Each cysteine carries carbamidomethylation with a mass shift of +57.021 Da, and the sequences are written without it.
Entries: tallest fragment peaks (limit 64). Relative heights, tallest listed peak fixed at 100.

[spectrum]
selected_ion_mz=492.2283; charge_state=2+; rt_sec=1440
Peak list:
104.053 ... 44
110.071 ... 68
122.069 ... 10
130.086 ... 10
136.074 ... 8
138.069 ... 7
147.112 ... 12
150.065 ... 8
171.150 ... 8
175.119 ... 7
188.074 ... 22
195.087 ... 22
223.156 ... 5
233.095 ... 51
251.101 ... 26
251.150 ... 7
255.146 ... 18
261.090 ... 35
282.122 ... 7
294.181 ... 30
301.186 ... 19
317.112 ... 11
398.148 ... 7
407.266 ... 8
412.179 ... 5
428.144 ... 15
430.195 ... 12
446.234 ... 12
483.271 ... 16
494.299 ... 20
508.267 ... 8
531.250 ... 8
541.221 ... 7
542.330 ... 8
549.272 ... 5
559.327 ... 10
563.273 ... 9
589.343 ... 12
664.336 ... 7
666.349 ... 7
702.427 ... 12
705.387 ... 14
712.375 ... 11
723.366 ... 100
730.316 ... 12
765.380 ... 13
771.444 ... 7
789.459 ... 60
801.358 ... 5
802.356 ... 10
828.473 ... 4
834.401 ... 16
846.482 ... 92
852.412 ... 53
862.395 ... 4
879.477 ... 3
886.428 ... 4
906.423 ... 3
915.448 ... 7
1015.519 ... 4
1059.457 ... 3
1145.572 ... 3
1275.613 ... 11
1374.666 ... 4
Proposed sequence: MEGGDSIFK [very strong]
PTMs: none
Formula: C42H66N10O15S
Calculated monoisotopic mass: 982.4430 Da
Share of listed intensity explained: 37%
Bonds covered: 7 of 8
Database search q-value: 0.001
Protein: Early nodulin-like protein 2 (LOC101499807, A0A1S3EA13)
Location: 88-96
Neutral mass: 982.442 Da
Order not shown by the fragments: G4-D5
What each peak is: immonium M at 104.053; y1-NH3+ at 130.086; y1+ at 147.112; a2+ at 233.095; b2+ at 261.090; y2+ at 294.181; int. GGDS at 317.112; y3+ at 407.266; y4+ at 494.299; y6+ at 666.349; y7+ at 723.366; y8-H2O+ at 834.401; y8+ at 852.412

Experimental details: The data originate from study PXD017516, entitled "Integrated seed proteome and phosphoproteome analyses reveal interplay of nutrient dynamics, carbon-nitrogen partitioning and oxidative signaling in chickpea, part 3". Source species: Cicer arietinum. Enzymatic digestion was performed using trypsin. Acquisition instrument: TripleTOF 6600.